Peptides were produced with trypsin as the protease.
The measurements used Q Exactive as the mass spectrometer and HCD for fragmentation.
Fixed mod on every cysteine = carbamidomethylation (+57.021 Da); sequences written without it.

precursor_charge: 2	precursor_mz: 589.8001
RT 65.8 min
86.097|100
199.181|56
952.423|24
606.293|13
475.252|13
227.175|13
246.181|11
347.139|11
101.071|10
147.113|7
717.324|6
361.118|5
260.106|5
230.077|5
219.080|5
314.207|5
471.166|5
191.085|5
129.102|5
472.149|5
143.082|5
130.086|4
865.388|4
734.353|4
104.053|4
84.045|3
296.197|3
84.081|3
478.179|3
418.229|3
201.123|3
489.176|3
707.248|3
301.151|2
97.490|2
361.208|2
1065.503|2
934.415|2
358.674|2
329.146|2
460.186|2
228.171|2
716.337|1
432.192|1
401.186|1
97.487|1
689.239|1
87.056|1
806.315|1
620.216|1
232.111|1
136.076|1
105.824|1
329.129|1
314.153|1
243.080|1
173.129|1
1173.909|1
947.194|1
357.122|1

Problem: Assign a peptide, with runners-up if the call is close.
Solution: IISMQMGGDVK - secure, 99%

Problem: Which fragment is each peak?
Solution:
  147.113 y1
  246.181 y2
  361.208 y3
  418.229 y4
  475.252 y5
  606.293 y6
  734.353 y7
  865.388 y8
  952.423 y9
  1065.503 y10
  227.175 b2
  314.207 b3
  129.102 y1-H2O
  130.086 y1-NH3
  228.171 y2-H2O
  716.337 y7-H2O
  717.324 y7-NH3
  358.674 y7-H2O(2+)
  934.415 y9-H2O
  296.197 b3-H2O
  199.181 a2
  173.129 int. IS-CO
  191.085 int. SM-CO
  201.123 int. IS
  219.080 int. SM
  230.077 int. GGD
  232.111 int. MQ-CO
  260.106 int. MQ
  329.129 int. SMQ-H2O
  329.146 int. GGDV
  347.139 int. SMQ
  361.118 int. MGGD
  478.179 int. SMQM
  84.045 Imm-Q-NH3
  84.081 Imm-K-NH3
  86.097 Imm-L/I
  101.071 Imm-Q
  104.053 Imm-M

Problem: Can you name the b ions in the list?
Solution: b2 and b3.